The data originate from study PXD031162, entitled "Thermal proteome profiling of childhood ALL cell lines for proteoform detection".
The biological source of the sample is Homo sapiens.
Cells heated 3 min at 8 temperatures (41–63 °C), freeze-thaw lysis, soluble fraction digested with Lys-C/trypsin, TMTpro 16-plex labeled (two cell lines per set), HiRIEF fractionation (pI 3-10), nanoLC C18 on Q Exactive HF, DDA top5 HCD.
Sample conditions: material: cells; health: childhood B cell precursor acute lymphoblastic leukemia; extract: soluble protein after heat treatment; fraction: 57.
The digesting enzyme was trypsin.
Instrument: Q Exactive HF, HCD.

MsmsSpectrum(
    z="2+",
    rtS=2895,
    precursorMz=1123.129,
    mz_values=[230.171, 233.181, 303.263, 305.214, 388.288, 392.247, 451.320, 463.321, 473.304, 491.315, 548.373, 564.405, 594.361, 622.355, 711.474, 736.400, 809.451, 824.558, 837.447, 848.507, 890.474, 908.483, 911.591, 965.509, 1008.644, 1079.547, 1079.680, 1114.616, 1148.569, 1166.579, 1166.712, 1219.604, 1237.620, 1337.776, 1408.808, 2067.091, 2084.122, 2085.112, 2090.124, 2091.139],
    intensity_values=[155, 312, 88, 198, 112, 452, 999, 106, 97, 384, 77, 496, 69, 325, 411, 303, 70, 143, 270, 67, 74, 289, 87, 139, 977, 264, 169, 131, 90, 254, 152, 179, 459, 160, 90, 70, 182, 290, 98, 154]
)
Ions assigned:
y(1) 451.320
y(2) 564.405
y(3) 711.474
y(4) 824.558
y(5) 911.591
y(6) 1008.644
y(7) 1079.680
y(8) 1166.712
y(10) 1337.776
y(11) 1408.808
b(1) 392.247
b(2) 491.315
b(3) 622.355
b(4) 736.400
b(5) 837.447
b(6) 908.483
b(7) 965.509
b(8) 1079.547
b(9) 1166.579
b(10) 1237.620
b(2)-H2O 473.304
b(6)-H2O 890.474
b(9)-H2O 1148.569
b(10)-H2O 1219.604
a(2) 463.321
a(3) 594.361
a(5) 809.451
prec-NH3^2+ 1114.616
cleaved tag 305.214
Top hit: [+304.2071]-SVMNTAGNSAPSLFLK[+304.2071] [99%]
Mods: a TMTpro tag on the N-terminus and a TMTpro tag on K16 | Bond coverage: 15 of 15 | From protein: CCR4-NOT transcription complex subunit 10 (CNOT10, Q9H9A5) | Position in protein: 241-256 | Species: Homo sapiens